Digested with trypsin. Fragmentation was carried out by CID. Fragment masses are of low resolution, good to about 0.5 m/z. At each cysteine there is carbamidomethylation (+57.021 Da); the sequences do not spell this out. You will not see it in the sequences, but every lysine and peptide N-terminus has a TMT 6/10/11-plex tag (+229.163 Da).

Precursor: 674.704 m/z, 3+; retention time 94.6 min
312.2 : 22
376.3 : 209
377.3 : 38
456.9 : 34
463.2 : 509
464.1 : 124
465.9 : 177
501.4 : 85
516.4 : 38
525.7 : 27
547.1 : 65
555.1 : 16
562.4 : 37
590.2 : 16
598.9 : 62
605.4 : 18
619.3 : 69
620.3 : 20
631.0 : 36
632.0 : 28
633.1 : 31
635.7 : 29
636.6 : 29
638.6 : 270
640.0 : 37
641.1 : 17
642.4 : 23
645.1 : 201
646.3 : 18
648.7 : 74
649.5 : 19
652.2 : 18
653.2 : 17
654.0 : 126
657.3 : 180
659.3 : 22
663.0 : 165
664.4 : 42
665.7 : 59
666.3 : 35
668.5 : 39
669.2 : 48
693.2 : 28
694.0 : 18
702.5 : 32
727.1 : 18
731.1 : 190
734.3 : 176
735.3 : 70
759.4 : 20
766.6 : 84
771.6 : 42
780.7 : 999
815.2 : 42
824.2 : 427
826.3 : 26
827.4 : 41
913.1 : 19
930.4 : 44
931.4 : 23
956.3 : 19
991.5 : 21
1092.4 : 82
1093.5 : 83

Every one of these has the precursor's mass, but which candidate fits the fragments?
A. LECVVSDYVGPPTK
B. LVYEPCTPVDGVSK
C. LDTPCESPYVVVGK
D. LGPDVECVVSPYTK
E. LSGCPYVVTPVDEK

Answer: B (LVYEPCTPVDGVSK).

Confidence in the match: 99%
Identified fragments: 780.7 b12 2+, 463.2 y2, 824.2 b13 2+, 376.3 y1, 645.1 y10 2+ or b9 2+, 731.1 b11 2+, 465.9 y7 2+, 734.3 y5 or b4, 464.1 y2 isotope, 1092.4 b7, 619.3 y4, 930.4 y7, 516.4 y8 2+, 377.3 y1 isotope, 562.4 y3, 693.2 b10-H2O 2+, 931.4 y7 isotope, 991.5 b6, 620.3 y4 isotope